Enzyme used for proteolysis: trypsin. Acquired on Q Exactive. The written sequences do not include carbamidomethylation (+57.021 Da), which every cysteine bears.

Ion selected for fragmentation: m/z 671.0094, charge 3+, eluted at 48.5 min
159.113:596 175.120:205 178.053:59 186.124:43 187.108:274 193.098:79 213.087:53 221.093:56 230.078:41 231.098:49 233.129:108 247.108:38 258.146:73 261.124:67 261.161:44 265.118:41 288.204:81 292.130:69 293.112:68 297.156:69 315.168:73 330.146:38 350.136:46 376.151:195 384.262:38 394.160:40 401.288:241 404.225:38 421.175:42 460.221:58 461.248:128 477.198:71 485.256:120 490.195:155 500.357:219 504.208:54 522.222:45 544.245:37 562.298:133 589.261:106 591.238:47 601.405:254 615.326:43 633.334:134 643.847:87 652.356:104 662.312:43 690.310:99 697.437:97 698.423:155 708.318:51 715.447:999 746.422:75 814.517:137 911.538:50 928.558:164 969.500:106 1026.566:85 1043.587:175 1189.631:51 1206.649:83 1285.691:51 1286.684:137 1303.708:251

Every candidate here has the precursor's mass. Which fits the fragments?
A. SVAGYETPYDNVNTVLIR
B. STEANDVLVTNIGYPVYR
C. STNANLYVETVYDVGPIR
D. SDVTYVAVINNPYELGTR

A
In terms of matched b and y ions, the counts are 16 for A, 1 for B, 2 for C and 1 for D.

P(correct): 99%
Interpreted peaks:
175.120 → y1
288.204 → y2
401.288 → y3
500.357 → y4
601.405 → y5
715.447 → y6
814.517 → y7
928.558 → y8
1043.587 → y9
1206.649 → y10
1303.708 → y11
652.356 → y11++
187.108 → b2
258.146 → b3
315.168 → b4
708.318 → b7
384.262 → y3-NH3
697.437 → y6-H2O
698.423 → y6-NH3
911.538 → y8-NH3
1026.566 → y9-NH3
1189.631 → y10-NH3
1285.691 → y11-H2O
1286.684 → y11-NH3
643.847 → y11-NH3++
297.156 → b4-H2O
460.221 → b5-H2O
589.261 → b6-H2O
690.310 → b7-H2O
159.113 → a2
193.098 → int GY-CO
213.087 → int ET-H2O
221.093 → int GY
230.078 → int DN
231.098 → int ET
233.129 → int PY-CO
261.124 → int PY
265.118 → int YE-CO
292.130 → int AGY
293.112 → int YE
350.136 → int GYE
376.151 → int PYD
394.160 → int YET
421.175 → int AGYE
477.198 → int TPYD
490.195 → int PYDN